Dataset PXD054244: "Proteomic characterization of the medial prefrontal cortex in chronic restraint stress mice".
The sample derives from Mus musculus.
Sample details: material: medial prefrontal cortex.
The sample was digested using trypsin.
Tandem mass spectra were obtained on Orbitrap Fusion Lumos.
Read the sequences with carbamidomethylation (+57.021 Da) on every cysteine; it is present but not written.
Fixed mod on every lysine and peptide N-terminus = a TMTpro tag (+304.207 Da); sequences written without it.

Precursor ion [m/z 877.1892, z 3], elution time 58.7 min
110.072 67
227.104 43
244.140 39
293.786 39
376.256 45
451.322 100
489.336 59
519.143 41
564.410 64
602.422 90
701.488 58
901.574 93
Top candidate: ALIVEAPELLSPVEHYLK (strong, 90%)
PTMs: only the fixed ones
Chemical formula: C111[13C]14H203N23[15N]4O33
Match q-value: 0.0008
Protein match: DNA mismatch repair protein (Msh3, A0A087WQ16)
Protein positions: 628-645
Fragment matches: {"y1": 451.322, "y2": 564.410, "b1": 376.256, "b2": 489.336, "b3": 602.422, "b4": 701.488, "b6": 901.574, "int. PE": 227.104, "imm. H": 110.072}